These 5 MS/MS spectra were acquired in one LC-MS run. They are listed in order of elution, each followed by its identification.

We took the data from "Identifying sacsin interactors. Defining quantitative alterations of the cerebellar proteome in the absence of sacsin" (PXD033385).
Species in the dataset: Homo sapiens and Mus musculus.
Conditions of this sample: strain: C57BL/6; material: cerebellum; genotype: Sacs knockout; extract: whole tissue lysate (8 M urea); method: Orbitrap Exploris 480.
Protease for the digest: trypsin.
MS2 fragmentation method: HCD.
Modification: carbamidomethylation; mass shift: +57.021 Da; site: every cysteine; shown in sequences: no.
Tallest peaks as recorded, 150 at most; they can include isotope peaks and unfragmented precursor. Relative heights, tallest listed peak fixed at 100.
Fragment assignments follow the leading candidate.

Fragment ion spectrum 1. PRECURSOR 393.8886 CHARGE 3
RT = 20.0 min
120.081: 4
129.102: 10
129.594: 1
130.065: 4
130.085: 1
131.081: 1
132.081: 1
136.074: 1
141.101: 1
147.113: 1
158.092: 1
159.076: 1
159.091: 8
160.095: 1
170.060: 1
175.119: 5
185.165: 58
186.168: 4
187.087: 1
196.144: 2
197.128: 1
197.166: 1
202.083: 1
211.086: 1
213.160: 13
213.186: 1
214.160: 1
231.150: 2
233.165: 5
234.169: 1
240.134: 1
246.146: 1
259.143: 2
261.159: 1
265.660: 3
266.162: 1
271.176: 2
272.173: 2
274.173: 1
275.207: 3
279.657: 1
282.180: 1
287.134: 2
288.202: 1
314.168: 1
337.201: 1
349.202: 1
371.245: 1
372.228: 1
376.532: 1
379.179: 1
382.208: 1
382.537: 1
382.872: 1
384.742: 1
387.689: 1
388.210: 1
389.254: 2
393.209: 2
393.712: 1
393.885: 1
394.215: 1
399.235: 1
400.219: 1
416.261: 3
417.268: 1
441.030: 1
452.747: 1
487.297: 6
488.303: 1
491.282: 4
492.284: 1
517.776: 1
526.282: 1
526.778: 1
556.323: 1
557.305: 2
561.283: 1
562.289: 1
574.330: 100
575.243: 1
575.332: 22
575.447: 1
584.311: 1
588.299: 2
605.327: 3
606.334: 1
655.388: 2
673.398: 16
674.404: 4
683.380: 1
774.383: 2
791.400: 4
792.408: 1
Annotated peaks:
m/z 147.113: y1 +K
m/z 275.207: y2 +K
m/z 491.282: y4 +SE
m/z 246.146: y4^2
m/z 605.327: y5 +N
m/z 791.400: y6 +W
m/z 452.747: y7^2 +I
m/z 526.282: y8^2 +F
m/z 389.254: b3 +KFI
m/z 129.102: y1-H2O
m/z 130.085: y1-NH3
m/z 129.594: y2-NH3^2
m/z 588.299: y5-NH3
m/z 774.383: y6-NH3
m/z 387.689: y6-NH3^2
m/z 517.776: y8-NH3^2
m/z 259.143: b2-NH3
m/z 371.245: b3-H2O
m/z 372.228: b3-NH3
m/z 279.657: b4-NH3^2
m/z 388.210: parent-NH3^3
m/z 393.885: parent^3
m/z 120.081: Imm-F
m/z 159.091: Imm-W
m/z 160.095: Imm-W iso1
m/z 492.284: y4 iso1
m/z 606.334: y5 iso1
m/z 792.408: y6 iso1
Putative peptide: KFIWNSEKK - 0.90
Chemical formula: C56H86N14O14
Theoretical neutral mass: 1178.6448 Da
Mass error: -0.7 ppm
Intensity explained: 16%
Cleavages seen: 7 of 8

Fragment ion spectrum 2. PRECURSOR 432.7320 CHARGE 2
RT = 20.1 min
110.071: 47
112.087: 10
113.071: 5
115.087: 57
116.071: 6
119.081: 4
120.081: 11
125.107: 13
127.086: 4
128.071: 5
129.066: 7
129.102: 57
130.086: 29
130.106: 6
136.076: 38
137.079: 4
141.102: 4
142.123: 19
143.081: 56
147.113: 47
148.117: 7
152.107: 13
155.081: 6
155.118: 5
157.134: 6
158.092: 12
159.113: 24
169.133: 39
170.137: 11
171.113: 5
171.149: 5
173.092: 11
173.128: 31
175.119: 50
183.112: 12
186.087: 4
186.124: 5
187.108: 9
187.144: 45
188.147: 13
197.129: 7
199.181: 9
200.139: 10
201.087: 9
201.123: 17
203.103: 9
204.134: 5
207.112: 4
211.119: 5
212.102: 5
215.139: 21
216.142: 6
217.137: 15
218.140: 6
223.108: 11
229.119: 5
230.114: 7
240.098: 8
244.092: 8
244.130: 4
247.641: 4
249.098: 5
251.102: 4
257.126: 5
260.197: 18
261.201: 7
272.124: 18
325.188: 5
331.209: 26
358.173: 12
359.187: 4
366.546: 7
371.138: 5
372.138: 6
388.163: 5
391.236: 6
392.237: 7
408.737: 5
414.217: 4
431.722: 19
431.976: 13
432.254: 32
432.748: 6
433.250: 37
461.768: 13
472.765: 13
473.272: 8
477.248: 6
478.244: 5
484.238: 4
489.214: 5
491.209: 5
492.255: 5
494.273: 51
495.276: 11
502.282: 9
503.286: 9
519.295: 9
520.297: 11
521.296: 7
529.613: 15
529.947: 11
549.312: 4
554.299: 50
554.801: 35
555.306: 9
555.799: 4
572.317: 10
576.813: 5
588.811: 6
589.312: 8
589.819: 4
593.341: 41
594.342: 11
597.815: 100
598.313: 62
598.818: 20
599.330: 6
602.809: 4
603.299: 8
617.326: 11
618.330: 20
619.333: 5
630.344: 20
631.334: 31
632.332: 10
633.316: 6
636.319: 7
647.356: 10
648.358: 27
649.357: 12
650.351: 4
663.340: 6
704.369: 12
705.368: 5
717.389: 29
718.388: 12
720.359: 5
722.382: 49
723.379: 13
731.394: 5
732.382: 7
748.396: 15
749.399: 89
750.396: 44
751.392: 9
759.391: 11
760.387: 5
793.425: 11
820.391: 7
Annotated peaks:
m/z 175.119: y1 +R
m/z 331.209: y3 +GV
m/z 494.273: y4 +Y
m/z 247.641: y4^2
m/z 593.341: y5 +V
m/z 722.382: y6 +E
m/z 793.425: y7 +A
m/z 143.081: b2 +AA
m/z 272.124: b3 +E
m/z 158.092: y1-NH3
m/z 477.248: y4-NH3
m/z 704.369: y6-H2O
m/z 115.087: a2
m/z 244.130: a3
m/z 112.087: Imm-R-NH3
m/z 136.076: Imm-Y
m/z 137.079: Imm-Y iso1
m/z 495.276: y4 iso1
m/z 594.342: y5 iso1
m/z 705.368: y6-H2O iso1
Putative peptide: AAEVYGVR - 0.99
Chemical formula: C38H61N11O12
Theoretical neutral mass: 863.4501 Da
Mass error: -0.8 ppm
Intensity explained: 21%
Cleavages seen: 6 of 7

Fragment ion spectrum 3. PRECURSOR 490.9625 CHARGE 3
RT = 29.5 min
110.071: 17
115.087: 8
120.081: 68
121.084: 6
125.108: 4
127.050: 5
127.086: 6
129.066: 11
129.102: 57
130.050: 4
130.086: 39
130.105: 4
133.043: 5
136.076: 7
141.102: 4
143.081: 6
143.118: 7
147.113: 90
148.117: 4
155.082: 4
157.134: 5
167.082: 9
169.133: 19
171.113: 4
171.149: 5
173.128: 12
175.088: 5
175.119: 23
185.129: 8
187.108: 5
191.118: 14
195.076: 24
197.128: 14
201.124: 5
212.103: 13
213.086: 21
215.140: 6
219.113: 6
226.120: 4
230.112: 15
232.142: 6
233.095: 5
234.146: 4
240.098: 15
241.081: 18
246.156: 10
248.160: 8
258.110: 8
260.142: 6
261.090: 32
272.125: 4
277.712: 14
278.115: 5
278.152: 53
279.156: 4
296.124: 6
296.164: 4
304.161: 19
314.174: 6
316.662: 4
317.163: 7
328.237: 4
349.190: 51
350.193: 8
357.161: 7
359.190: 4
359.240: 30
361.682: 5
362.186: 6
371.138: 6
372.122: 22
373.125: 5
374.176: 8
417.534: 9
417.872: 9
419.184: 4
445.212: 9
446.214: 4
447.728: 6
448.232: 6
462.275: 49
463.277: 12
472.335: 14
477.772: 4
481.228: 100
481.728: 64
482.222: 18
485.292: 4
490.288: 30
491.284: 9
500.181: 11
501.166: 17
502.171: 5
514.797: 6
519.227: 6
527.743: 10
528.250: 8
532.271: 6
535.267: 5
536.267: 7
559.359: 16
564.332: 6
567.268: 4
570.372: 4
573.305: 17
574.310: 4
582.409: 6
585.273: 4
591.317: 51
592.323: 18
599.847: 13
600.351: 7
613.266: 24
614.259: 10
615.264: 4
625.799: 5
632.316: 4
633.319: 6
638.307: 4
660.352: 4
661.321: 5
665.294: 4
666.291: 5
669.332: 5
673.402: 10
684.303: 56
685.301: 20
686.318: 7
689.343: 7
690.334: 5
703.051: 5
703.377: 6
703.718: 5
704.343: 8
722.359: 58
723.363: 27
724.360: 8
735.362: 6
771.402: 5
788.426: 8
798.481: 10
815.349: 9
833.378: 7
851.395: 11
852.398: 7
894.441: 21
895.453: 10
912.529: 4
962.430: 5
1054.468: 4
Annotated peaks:
m/z 175.119: y1 +R
m/z 246.156: y2 +A
m/z 359.240: y3 +I
m/z 559.359: y5 +SL
m/z 673.402: y6 +N
m/z 788.426: y7 +D
m/z 582.409: b5
m/z 798.481: b7 +TD
m/z 912.529: b8 +N
m/z 771.402: y7-NH3
m/z 485.292: parent-NH3^3
Putative peptide: KRIALTDNSLIAR - 0.90
Chemical formula: C63H115N21O19
Theoretical neutral mass: 1469.8678 Da
Mass error: -1.5 ppm
Intensity explained: 6%
Cleavages seen: 7 of 12
From protein: Large ribosomal subunit protein uL30 (Rpl7, P14148)
Residues: 187-199
Probably co-isolated: QEMELAMK, charge 2, m/z 490.23; its peaks: y1 147.113, b2 258.110, y2 278.152, y3 349.190, y4 462.275, y5 591.317, y6 722.359, y7 851.395

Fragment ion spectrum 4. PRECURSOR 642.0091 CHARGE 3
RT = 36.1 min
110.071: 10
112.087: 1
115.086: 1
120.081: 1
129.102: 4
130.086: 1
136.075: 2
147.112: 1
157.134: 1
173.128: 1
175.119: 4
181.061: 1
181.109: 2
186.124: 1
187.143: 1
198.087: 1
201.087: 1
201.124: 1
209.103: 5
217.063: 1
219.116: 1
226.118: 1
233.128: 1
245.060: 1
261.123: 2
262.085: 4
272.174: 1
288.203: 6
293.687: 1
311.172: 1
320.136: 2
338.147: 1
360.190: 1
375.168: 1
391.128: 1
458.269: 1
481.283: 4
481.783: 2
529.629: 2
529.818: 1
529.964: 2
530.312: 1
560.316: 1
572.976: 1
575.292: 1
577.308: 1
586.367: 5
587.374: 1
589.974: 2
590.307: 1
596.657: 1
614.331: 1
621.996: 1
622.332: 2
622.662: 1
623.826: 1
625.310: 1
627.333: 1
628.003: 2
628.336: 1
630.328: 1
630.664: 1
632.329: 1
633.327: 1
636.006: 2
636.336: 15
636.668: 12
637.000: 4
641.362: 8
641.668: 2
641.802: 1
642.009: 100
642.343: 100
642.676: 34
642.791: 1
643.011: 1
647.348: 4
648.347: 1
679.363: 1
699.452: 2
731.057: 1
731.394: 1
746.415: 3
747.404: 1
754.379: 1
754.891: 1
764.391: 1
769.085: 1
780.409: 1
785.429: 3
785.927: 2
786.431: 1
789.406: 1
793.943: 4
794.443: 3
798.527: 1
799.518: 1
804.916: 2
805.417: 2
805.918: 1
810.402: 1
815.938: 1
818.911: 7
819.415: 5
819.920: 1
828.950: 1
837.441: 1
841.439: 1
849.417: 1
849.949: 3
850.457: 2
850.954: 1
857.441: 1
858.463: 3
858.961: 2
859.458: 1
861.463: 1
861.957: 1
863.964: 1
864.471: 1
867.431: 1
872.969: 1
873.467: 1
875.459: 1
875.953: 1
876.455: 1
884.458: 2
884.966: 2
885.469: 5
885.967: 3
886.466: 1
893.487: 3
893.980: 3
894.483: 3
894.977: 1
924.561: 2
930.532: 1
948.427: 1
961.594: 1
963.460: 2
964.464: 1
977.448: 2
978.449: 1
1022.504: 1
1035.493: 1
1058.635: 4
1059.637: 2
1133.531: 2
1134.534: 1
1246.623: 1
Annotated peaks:
m/z 175.119: y1 +R
m/z 288.203: y2 +L
m/z 481.283: y7^2
m/z 793.943: y13^2
m/z 529.629: y13^3
m/z 858.463: y14^2 +E
m/z 209.103: b2 +HA
m/z 338.147: b3 +E
m/z 963.460: b9
m/z 818.911: b14^2
m/z 875.459: b15^2 +L
m/z 785.429: y13-NH3^2
m/z 849.949: y14-NH3^2
m/z 885.469: y15-NH3^2
m/z 320.136: b3-H2O
m/z 810.402: b14-NH3^2
m/z 181.109: a2
m/z 636.006: parent-H2O^3
m/z 636.336: parent-NH3^3
m/z 642.009: parent^3
m/z 201.087: AE internal
m/z 110.071: Imm-H
m/z 112.087: Imm-R-NH3
m/z 120.081: Imm-F
m/z 481.783: y7^2 iso1
m/z 529.964: y13^3 iso1
m/z 636.668: parent-NH3^3 iso1
m/z 637.000: parent-NH3^3 iso2
m/z 642.343: parent^3 iso1
m/z 642.676: parent^3 iso2
m/z 643.011: parent^3 iso3
m/z 785.927: y13-NH3^2 iso1
m/z 786.431: y13-NH3^2 iso2
m/z 794.443: y13^2 iso1
m/z 819.415: b14^2 iso1
m/z 819.920: b14^2 iso2
m/z 850.457: y14-NH3^2 iso1
m/z 850.954: y14-NH3^2 iso2
m/z 858.961: y14^2 iso1
m/z 859.458: y14^2 iso2
m/z 885.967: y15-NH3^2 iso1
m/z 886.466: y15-NH3^2 iso2
m/z 964.464: b9 iso1
Putative peptide: HAEPSRVGELFQRELR - 0.90
Chemical formula: C83H134N28O25
Theoretical neutral mass: 1923.0075 Da
Mass error: -1.0 ppm
Intensity explained: 73%
Cleavages seen: 5 of 15

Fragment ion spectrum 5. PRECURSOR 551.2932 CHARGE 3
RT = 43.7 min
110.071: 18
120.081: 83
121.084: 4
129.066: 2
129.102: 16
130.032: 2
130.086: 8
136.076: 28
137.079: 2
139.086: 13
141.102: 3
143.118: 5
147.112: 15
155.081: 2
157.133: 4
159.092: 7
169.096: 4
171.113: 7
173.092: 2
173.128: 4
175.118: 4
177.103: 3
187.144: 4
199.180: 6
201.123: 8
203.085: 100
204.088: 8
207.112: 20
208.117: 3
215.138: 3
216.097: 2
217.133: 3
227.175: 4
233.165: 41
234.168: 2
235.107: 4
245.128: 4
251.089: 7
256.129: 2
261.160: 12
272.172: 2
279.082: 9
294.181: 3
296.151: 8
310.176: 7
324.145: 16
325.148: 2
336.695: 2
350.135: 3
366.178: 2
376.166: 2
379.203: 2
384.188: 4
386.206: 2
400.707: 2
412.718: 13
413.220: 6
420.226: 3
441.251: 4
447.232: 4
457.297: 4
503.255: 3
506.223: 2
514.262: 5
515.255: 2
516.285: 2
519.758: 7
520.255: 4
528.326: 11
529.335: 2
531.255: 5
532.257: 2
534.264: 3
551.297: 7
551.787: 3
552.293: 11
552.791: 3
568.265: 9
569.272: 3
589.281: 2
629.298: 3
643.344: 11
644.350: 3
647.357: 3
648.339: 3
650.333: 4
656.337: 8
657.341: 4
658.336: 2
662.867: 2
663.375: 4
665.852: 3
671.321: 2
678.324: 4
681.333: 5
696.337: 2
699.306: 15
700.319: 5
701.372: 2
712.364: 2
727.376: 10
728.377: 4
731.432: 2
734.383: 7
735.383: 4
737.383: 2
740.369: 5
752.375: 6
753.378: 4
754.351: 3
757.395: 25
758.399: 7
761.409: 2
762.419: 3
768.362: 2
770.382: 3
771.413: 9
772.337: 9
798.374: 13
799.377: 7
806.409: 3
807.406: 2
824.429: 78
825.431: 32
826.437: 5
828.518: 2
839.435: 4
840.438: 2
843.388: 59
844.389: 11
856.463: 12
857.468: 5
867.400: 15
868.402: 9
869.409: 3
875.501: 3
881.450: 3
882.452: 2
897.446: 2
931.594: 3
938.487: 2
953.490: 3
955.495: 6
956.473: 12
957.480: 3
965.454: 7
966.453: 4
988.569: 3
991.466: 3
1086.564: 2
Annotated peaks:
m/z 147.112: y1 +K
m/z 310.176: y2 +Y
m/z 447.232: y3 +H
m/z 734.383: y6 +SSI
m/z 881.450: y7 +F
m/z 171.113: b2 +LG
m/z 771.413: b7
m/z 386.206: b7^2
m/z 129.102: y1-H2O
m/z 130.086: y1-NH3
m/z 143.118: a2
m/z 826.437: parent^2
m/z 110.071: Imm-H
m/z 120.081: Imm-F
m/z 136.076: Imm-Y
m/z 121.084: Imm-F iso1
m/z 137.079: Imm-Y iso1
m/z 735.383: y6 iso1
m/z 882.452: y7 iso1
Putative peptide: LGRFPEAFSSIHYK - 0.99
Chemical formula: C78H114N20O20
Theoretical neutral mass: 1650.8518 Da
Mass error: +3.6 ppm
Intensity explained: 20%
Cleavages seen: 6 of 13